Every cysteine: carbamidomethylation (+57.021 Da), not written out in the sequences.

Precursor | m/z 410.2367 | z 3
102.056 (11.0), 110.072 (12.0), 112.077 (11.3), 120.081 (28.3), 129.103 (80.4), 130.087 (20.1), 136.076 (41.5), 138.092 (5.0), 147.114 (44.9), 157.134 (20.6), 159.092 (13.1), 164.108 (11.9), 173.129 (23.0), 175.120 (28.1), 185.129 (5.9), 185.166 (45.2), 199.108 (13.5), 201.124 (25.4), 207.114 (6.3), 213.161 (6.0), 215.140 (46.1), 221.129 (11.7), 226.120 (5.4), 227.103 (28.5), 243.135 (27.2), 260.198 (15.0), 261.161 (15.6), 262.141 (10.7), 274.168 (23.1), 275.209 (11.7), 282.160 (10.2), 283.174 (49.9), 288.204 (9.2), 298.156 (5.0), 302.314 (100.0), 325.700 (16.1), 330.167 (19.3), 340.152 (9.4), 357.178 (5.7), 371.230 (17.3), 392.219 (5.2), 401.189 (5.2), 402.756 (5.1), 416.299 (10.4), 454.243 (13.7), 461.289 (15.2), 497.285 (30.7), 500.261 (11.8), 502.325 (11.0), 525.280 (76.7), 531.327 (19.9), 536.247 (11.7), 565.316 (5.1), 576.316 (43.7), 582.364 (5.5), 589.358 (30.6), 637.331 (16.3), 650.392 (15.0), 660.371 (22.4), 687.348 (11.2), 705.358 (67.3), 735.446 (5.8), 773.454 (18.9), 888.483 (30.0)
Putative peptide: VLQDLEDKIR
Confidence: 99%
Mods: none; Chemical formula: C53H93N15O18; Calculated monoisotopic mass: 1227.6823 Da; Error: +4.9 ppm; Share of listed intensity explained: 16%; Backbone bonds with an ion: 9 of 9; Source protein: Pleckstrin homology domain-containing family A member 7 (PLEKHA7, A0A3Q1LRZ5); Residues: 740-749; Protein's organism: Bos taurus
Peak annotations:
ion	m/z
imm(E)	102.056
y1	175.120
a2	185.166
b2	213.161
y2	288.204
y3	416.299
y8-NH3 2+	500.261
y4	531.327
y9 2+	565.316
y5	660.371
y6	773.454
y7	888.483

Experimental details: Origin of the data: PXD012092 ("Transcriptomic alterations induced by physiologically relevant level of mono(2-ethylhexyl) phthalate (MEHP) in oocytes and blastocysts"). The sample material stems from Bos taurus. Experimental condition: material: in vitro matured oocytes (pool of 200). For digestion, trypsin was used. Note that the instrument was Q Exactive.